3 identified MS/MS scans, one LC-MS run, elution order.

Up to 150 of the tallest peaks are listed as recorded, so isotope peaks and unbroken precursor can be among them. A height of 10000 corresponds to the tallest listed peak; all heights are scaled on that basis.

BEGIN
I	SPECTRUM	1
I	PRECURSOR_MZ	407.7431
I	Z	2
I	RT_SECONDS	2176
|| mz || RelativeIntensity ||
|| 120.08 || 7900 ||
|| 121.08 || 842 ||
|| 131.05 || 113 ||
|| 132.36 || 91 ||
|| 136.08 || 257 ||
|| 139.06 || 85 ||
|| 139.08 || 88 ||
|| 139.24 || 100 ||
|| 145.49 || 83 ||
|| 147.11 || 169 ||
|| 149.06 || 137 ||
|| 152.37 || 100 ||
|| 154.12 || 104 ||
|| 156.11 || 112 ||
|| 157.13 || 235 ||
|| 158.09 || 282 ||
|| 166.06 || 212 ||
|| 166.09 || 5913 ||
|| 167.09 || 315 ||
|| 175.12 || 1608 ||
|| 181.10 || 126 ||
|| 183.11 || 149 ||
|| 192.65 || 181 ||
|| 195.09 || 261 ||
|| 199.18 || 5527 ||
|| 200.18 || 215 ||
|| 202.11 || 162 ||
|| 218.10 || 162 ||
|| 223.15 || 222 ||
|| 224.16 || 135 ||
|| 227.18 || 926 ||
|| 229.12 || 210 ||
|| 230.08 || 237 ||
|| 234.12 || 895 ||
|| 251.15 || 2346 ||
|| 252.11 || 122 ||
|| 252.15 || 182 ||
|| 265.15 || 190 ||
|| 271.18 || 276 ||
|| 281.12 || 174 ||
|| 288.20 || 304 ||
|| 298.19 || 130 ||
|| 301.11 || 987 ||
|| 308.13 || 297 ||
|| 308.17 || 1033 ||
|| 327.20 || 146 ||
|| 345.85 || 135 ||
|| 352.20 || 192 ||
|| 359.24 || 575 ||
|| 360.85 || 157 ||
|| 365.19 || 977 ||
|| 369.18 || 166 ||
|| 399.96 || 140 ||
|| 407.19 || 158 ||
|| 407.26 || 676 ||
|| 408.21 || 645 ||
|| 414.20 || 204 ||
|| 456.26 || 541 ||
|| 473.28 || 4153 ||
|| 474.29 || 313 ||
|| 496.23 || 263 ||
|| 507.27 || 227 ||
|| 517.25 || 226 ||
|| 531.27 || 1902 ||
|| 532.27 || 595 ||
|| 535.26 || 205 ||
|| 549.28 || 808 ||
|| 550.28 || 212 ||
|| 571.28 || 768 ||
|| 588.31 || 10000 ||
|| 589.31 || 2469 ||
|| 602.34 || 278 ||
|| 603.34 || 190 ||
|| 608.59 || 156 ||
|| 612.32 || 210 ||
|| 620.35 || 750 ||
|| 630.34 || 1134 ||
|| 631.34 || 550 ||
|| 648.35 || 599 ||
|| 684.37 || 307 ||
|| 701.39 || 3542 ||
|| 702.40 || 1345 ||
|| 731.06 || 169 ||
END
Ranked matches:
  LLDNALR	firm, 99%
Modifications: none
Theoretical neutral mass: 813.4709 Da
Explained peaks: y5 588.31 | a2 199.18 | y4 473.28 | y6 701.39 | y5 isotope 589.31 | y1 175.12 | y6 isotope 702.40 | int DNA 301.11 | b2 227.18 | y5-NH3 571.28 | y3 359.24 | y4-NH3 456.26 | y4 isotope 474.29 | y6-NH3 684.37 | y2 288.20 | y1-NH3 158.09 | y2-NH3 271.18 | int DN 230.08 | a2 isotope 200.18 | int LD 229.12 | int LDNA 414.20

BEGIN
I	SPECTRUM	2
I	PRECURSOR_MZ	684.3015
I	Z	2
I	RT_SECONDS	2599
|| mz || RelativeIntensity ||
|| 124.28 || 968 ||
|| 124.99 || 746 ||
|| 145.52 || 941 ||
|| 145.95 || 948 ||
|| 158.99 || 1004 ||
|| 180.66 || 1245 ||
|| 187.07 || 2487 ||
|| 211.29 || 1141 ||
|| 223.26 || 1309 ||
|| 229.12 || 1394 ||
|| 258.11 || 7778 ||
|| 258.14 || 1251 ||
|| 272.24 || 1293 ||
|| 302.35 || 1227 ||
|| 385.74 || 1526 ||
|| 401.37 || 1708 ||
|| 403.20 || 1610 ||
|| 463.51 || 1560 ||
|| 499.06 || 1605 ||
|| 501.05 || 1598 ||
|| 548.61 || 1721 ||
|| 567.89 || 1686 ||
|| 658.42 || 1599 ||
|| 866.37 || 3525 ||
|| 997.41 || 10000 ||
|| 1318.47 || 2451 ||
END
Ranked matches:
  DAALMSESEMQR	good, 90%
Modifications: none
Theoretical neutral mass: 1366.5857 Da
Explained peaks: y8 997.41 | b3 258.11 | y7 866.37 | b2 187.07 | int ALMS 403.20

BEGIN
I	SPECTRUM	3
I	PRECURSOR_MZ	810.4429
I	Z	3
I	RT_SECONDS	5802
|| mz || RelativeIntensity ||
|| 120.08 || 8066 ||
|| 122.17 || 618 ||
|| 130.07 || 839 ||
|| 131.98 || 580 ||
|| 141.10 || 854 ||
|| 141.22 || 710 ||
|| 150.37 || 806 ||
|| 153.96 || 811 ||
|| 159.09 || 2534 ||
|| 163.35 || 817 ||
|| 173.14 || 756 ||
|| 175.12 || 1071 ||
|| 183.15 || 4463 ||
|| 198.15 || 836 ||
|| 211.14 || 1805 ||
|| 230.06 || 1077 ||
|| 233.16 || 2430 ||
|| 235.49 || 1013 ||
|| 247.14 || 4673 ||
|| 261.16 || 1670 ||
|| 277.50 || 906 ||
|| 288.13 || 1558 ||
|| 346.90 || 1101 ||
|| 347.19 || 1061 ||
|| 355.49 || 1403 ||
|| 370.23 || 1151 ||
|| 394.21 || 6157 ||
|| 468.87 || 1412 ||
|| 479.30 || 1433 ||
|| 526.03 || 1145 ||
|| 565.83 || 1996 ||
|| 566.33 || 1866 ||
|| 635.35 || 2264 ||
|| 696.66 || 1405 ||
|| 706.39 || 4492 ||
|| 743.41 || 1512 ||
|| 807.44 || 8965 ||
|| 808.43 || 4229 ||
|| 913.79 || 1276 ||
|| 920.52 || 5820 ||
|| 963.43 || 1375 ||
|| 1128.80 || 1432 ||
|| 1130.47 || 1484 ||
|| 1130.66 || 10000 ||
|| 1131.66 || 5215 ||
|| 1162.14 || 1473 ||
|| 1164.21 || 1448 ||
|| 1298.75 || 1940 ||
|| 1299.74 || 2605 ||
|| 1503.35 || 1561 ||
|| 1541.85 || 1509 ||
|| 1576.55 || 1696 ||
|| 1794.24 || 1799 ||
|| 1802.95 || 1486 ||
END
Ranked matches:
  WTSLAAIETGTPAPLLTAALFER	good, 90%
Modifications: none
Theoretical neutral mass: 2428.3002 Da
Explained peaks: y10 1130.66 | y7 807.44 | F immonium 120.08 | y8 920.52 | y10 isotope 1131.66 | y6 706.39 | int PL-CO 183.15 | y7 isotope 808.43 | y12 isotope 1299.74 | W immonium 159.09 | int LF-CO 233.16 | y5 635.35 | y10++ 565.83 | y12 1298.75 | y10++ isotope 566.33 | int PL 211.14 | int LF 261.16 | b2 288.13 | b7 743.41 | y1 175.12

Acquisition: The origin of the sample is Candidatus Thiodictyon syntrophicum str. Cad16. Recorded for this sample: strain: Cad16T; genome: GCA_002813775.1; material: cells from in situ dialysis bag culture; medium: autotrophic Pfennig's medium II; setting: Lake Cadagno chemocline, in situ. Protein digestion was performed with trypsin. Fragment spectra were generated by HCD and measured on Q Exactive.